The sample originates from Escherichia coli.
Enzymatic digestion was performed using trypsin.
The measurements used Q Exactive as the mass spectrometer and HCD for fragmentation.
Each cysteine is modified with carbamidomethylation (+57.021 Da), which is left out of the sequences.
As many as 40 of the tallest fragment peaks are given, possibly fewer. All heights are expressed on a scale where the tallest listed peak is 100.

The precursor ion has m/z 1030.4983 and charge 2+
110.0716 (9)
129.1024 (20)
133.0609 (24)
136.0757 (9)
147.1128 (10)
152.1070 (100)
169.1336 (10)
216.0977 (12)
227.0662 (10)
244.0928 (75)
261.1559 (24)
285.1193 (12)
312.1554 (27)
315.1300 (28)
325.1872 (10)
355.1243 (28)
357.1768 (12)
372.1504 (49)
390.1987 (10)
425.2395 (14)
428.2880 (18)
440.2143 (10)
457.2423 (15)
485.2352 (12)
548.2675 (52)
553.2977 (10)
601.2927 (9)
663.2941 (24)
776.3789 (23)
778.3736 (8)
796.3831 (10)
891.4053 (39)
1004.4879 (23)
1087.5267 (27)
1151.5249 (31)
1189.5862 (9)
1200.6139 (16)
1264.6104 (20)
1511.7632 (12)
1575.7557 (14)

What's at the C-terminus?
K, that is, lysine.

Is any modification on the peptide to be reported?
Yes, it has crotonylation on K7 and oxidation on M9.

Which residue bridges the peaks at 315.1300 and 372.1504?
A residue mass of 57.0215, that of glycine (G), matches the observed gap of 57.0204.

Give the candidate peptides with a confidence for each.
DQAGIDK[Crotonyl]IM[Oxidation]IDLDGTENK (prob. 0.99)

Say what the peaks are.
129.10 y1-H2O+; 147.11 y1+; 216.10 a2+; 227.07 b2-NH3+; 244.09 b2+; 261.16 y2+; 312.16 internal-DK[Crotonyl]; 315.13 b3+; 355.12 b4-NH3+; 357.18 internal-AGID; 372.15 b4+; 390.20 y3+; 425.24 internal-IDK[Crotonyl]; 457.24 a5+; 485.24 b5+; 548.27 y5+; 663.29 y6+; 776.38 y7+; 778.37 b7-H2O+; 796.38 b7+; 891.41 y8+; 1004.49 y9+; 1087.53 y10-CH4SO+; 1151.52 y10+; 1200.61 y11-CH4SO+; 1264.61 y11+; 1511.76 y13-CH4SO+; 1575.76 y13+

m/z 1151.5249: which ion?
It is y10+ at m/z 1151.5249: the last 10 residues (MIDLDGTENK), charge 1+.

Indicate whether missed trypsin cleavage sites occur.
None present.